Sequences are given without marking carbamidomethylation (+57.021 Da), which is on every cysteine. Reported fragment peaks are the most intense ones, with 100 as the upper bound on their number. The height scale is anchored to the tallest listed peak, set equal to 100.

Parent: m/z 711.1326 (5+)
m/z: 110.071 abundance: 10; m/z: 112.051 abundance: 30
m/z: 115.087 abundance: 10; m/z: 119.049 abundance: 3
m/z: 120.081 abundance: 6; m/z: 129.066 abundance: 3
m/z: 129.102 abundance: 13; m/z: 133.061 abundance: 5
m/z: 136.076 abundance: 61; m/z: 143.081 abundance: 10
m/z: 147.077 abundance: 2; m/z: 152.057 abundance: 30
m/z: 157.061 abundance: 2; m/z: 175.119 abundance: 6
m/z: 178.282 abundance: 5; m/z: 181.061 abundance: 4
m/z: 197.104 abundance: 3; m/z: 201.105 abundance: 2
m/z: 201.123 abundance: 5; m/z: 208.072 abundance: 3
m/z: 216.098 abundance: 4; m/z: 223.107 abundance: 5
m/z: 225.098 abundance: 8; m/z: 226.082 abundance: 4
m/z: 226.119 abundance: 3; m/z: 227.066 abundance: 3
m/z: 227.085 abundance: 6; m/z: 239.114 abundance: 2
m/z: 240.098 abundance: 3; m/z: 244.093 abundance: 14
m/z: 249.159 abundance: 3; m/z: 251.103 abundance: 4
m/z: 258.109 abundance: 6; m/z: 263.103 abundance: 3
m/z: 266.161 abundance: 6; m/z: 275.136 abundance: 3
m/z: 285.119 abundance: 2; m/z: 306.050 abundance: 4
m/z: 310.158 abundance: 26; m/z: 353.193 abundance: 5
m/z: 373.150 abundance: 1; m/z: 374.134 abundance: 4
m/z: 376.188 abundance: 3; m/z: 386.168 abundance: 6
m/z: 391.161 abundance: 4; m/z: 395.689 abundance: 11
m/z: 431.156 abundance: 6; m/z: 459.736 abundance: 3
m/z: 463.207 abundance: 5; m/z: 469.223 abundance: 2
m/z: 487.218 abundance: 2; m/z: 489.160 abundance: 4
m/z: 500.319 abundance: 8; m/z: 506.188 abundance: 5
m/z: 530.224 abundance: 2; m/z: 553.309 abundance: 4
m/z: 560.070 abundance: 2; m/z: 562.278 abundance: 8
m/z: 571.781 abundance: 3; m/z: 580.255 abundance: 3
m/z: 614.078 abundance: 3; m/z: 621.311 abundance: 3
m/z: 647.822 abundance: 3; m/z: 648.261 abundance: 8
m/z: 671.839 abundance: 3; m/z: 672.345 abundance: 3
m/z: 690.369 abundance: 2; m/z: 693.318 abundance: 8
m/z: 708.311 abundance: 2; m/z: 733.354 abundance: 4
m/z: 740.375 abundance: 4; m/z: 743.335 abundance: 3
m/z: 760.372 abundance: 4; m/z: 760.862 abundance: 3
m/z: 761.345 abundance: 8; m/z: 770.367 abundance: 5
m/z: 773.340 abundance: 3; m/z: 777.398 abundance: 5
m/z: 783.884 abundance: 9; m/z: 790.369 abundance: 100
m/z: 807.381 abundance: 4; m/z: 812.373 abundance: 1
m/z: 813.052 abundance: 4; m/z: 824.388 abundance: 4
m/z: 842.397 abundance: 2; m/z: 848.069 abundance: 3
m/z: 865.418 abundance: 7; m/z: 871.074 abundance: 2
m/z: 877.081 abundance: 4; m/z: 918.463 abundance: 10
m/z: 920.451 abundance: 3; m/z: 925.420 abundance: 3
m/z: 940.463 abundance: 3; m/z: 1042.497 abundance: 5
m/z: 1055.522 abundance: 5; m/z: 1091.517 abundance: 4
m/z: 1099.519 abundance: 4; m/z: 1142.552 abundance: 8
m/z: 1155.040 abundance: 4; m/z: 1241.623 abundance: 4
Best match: AADQFDLYSSQQNK(bio)YSHTVSHKPMVCQR
Match confidence: 0.90
Other possibilities: nothing close
Modified residues: biotinylation on K14 | Calculated mass: 3550.6180 Da | Precursor mass error: +2.4 ppm | Backbone bonds with an ion: 20 of 27 | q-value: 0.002 | From protein: UPF0461 protein C5orf24 homolog (Q80X32) | Protein's organism: Mus musculus
Assignments: [(175.119, "y1"), (463.207, "y3"), (562.278, "y4"), (693.318, "y5"), (790.369, "y6"), (395.689, "y6²⁺"), (918.463, "y7"), (459.736, "y7²⁺"), (1055.522, "y8"), (1142.552, "y9"), (571.781, "y9²⁺"), (1241.623, "y10"), (621.311, "y10²⁺"), (671.839, "y11²⁺"), (740.375, "y12²⁺"), (783.884, "y13²⁺"), (865.418, "y14²⁺"), (1042.497, "y15²⁺"), (1099.519, "y16²⁺"), (733.354, "y16³⁺"), (143.081, "b2"), (258.109, "b3"), (386.168, "b4"), (648.261, "b6"), (761.345, "b7"), (773.340, "y6-NH3"), (1155.040, "y17-NH3²⁺"), (240.098, "b3-H2O"), (743.335, "b7-H2O"), (115.087, "a2"), (197.104, "int. SH-CO"), (201.123, "int. TV"), (216.098, "int. SQ"), (223.107, "int. YS-CO"), (225.098, "int. SH"), (239.114, "int. HT"), (244.093, "int. DQ"), (251.103, "int. YS"), (263.103, "int. FD"), (266.161, "int. HK"), (353.193, "int. SHK"), (376.188, "int. FDL"), (391.161, "int. DQF"), (469.223, "int. NK(bio)"), (506.188, "int. DQFD"), (110.071, "Imm-H"), (120.081, "Imm-F"), (136.076, "Imm-Y"), (672.345, "y11²⁺ isotope")]

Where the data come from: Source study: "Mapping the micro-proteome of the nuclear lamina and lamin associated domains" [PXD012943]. The sample comes from Mus musculus. Proteolysis was carried out with trypsin. Spectra were acquired by HCD fragmentation; the instrument was LTQ Orbitrap.